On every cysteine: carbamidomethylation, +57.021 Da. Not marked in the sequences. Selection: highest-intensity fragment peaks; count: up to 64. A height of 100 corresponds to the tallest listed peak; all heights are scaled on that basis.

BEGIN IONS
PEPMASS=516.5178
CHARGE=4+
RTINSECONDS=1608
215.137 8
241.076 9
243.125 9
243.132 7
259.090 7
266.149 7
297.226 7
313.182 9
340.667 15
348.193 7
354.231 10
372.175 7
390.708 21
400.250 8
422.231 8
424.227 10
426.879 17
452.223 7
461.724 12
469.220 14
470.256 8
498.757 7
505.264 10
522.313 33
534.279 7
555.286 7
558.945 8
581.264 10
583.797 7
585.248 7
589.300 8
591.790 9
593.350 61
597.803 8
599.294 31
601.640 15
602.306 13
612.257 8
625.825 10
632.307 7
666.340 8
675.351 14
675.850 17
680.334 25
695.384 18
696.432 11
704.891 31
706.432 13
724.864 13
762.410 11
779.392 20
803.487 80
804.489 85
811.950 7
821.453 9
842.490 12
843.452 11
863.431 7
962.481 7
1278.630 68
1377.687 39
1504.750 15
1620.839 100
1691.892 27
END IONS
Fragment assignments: 215.137 (a2); 243.132 (b2); 348.193 (y7²⁺); 372.175 (b3); 400.250 (y4); 470.256 (y13³⁺); 581.264 (internal PDDRP); 602.306 (b11-H2O²⁺); 675.850 (b12-H2O²⁺); 680.334 (internal PDDRPV); 695.384 (y7); 704.891 (y13²⁺); 762.410 (y14²⁺); 1620.839 (y15); 1691.892 (y16)
Putative IDs:
1. LEEAPDDRPVVFSAHGVPK | 0.65
Measured neutral mass: 2062.042 Da

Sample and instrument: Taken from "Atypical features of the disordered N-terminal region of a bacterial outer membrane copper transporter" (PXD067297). The sample derives from Caulobacter vibrioides NA1000. Experimental condition: strain: NA1000; medium: PYE. The proteins had been digested by trypsin. The data come from timsTOF Pro.